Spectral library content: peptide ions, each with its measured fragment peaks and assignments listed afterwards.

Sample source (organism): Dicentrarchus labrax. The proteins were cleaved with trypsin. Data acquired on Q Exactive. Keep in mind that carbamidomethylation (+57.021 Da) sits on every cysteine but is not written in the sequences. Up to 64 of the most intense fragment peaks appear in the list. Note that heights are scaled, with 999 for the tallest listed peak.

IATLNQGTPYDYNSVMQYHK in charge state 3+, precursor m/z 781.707
1. (706.33,999) [y5]
2. (376.15,958) [int. PYD]
3. (1544.68,921) [y12]
4. (463.25,839)
5. (243.13,759)
6. (268.17,734) [b3-H2O]
7. (462.24,716)
8. (185.13,691) [b2]
9. (233.13,602)
10. (187.14,567)
11. (219.11,546)
12. (1006.48,528) [y8]
13. (333.20,505)
14. (461.24,499)
15. (286.18,476) [b3]
16. (892.44,472) [y7]
17. (284.17,462) [y2]
18. (191.12,443)
19. (332.20,413)
20. (805.40,408) [y6]
21. (243.11,403)
22. (253.09,397)
23. (562.31,396)
24. (1284.57,392) [y10]
25. (1169.55,390) [y9]
26. (772.85,382) [y12^2]
27. (447.23,379) [y3]
28. (266.16,377) [y2-H2O]
29. (175.12,375)
30. (561.31,355)
31. (944.45,308)
32. (343.21,290)
33. (434.25,289)
34. (1058.46,287)
35. (215.14,283)
36. (322.19,281)
37. (304.16,280)
38. (1527.67,264) [y12-NH3]
39. (557.28,260) [y4-H2O]
40. (1447.64,243) [y11]
41. (653.26,231) [int. PYDYN]
42. (201.12,222)
43. (173.09,218)
44. (517.29,210)
45. (220.09,208)
46. (358.16,201)
47. (763.39,195)
48. (242.15,191)
49. (196.77,186)
50. (764.33,186) [y12-NH3^2]
51. (261.16,186)
52. (366.18,184)
53. (534.32,183)
54. (442.73,183)
55. (320.17,182)
56. (676.36,179)
57. (199.18,179)
58. (319.16,173)
59. (183.11,173)
60. (226.08,169)
61. (245.08,166)
62. (598.27,165)
63. (229.12,162)
64. (401.18,160) [int. NQGT]
Assignment confidence: very high, 99%

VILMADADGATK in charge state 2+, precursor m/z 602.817
1. (86.10,999) [Imm-L/I]
2. (185.16,919) [a2]
3. (213.16,706) [b2]
4. (748.35,397) [y8]
5. (879.39,258) [y9]
6. (992.47,244) [y10]
7. (157.13,216)
8. (217.14,180) [int. LM-CO]
9. (376.22,178) [y4]
10. (169.13,160)
11. (326.24,145) [b3]
12. (562.28,136) [y6]
13. (677.31,129) [y7]
14. (185.13,122)
15. (129.10,119) [y1-H2O]
16. (147.11,119) [y1]
17. (216.10,115)
18. (248.16,102) [y2]
19. (690.33,96)
20. (245.13,94) [int. LM]
21. (136.08,79)
22. (491.25,72) [y5]
23. (803.41,71)
24. (84.08,70) [Imm-K-NH3]
25. (130.09,65) [y1-NH3]
26. (110.07,63)
27. (200.14,59)
28. (262.14,58)
29. (104.05,56) [Imm-M]
30. (199.18,43) [int. IL-CO]
31. (227.17,40) [int. IL]
32. (138.05,39)
33. (101.07,39) [int. GA-CO]
34. (1018.50,38)
35. (105.07,38)
36. (175.12,37)
37. (120.08,34)
38. (490.25,34)
39. (373.17,33)
40. (391.18,32)
41. (619.29,31)
42. (319.20,29) [y3]
43. (102.06,28)
44. (632.23,27)
45. (201.12,27)
46. (129.07,27) [int. GA]
47. (430.16,26)
48. (201.09,25)
49. (197.13,24)
50. (359.12,23) [int. DADG]
51. (329.18,23)
52. (316.17,22) [int. LMA]
53. (863.40,21)
54. (226.12,21)
55. (311.17,21)
56. (315.13,21) [int. ADGA]
57. (271.18,21)
58. (318.11,21) [int. MAD]
59. (915.45,21)
60. (281.22,20)
61. (659.30,20) [y7-H2O]
62. (504.18,20)
63. (501.19,20)
64. (84.04,20)
Assignment confidence: very high, 99%

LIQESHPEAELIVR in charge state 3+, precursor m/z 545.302
1. (926.53,999) [y8]
2. (199.18,589) [a2]
3. (695.86,288) [y12-NH3^2]
4. (136.08,272)
5. (695.36,189) [y12-H2O^2]
6. (437.18,138)
7. (235.14,138)
8. (700.43,125) [y6]
9. (175.12,111) [y1]
10. (465.17,106)
11. (225.10,105) [int. SH]
12. (227.18,87) [b2]
13. (500.36,82) [y4]
14. (464.19,77)
15. (704.36,70) [y12^2]
16. (829.48,68) [y7]
17. (1150.62,62) [y10]
18. (197.10,60) [int. SH-CO]
19. (248.16,59)
20. (463.77,58) [y8^2]
21. (1063.59,55) [y9]
22. (760.91,50) [y13^2]
23. (532.30,48) [y9^2]
24. (436.19,48)
25. (745.41,46)
26. (336.13,46) [int. ESH-H2O]
27. (327.13,44)
28. (684.86,44)
29. (354.14,44) [int. ESH]
30. (632.33,41)
31. (575.81,39) [y10^2]
32. (240.10,39) [int. QE-H2O]
33. (845.48,38)
34. (419.17,38)
35. (523.29,38) [y9-H2O^2]
36. (387.27,38) [y3]
37. (482.20,37) [int. QESH]
38. (629.40,37) [y5]
39. (143.12,34)
40. (686.85,34)
41. (844.48,34)
42. (258.11,33) [int. QE]
43. (455.26,32)
44. (129.10,32)
45. (447.16,31)
46. (274.19,30) [y2]
47. (147.11,29)
48. (179.09,29)
49. (120.08,29)
50. (298.14,28) [int. PEA]
51. (891.35,28)
52. (540.27,27) [int. PEAEL]
53. (640.34,26) [y11^2]
54. (242.15,25) [int. IQ]
55. (227.10,24) [int. PE]
56. (212.10,23)
57. (631.33,23) [y11-H2O^2]
58. (623.31,23)
59. (446.18,23)
60. (130.09,23)
61. (766.40,23)
62. (829.40,22)
63. (233.16,22)
64. (199.11,22) [int. PE-CO]
Assignment confidence: very high, 99%